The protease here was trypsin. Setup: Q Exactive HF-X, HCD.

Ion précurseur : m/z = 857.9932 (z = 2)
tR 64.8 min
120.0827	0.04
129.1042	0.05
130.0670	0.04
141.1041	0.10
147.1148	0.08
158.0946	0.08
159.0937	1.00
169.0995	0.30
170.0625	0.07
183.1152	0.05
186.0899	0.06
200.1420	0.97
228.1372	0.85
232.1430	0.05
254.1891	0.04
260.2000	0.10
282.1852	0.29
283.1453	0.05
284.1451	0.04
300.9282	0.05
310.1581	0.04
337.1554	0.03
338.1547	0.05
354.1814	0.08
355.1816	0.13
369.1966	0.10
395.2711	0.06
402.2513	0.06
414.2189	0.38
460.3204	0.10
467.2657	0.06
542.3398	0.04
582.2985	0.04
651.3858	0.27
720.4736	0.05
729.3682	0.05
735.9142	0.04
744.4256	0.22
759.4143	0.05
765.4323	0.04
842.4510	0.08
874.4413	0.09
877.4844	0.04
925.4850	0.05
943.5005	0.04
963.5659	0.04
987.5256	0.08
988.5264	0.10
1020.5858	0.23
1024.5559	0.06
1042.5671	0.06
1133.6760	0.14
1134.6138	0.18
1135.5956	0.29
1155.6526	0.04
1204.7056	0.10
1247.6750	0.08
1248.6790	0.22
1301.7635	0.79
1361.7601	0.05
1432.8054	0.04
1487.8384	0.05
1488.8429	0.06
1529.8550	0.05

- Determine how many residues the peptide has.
  Its length is 15 residues.

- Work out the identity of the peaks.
  F immonium 120.0827, y1-H2O 129.1042, int PA-CO 141.1041, y1 147.1148, W immonium 159.0937, int PA 169.0995, a2 200.1420, b2 228.1372, y2 260.2000, int PAL 282.1852, int WP 284.1451, int WPA 355.1816, b3 414.2189, y4 460.3204, int PALGNE 582.2985, y12^2+ 651.3858, y6 720.4736, y13-NH3^2+ 735.9142, y13^2+ 744.4256, y8 963.5659, y9 1020.5858, y10 1133.6760, y11 1204.7056, y12 1301.7635, y13 1487.8384, y13 13C 1488.8429

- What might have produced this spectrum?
  1. NIWPALGNEFITVIK, 0.99
Probably co-isolated: NAPAIIFIDEIDAVGR (2+), giving b2 186.0899, y2 232.1430, b3 283.1453, b4 354.1814, y4 402.2513, b5 467.2657, y7 759.4143, y8 874.4413, y9 987.5256, y11 1247.6750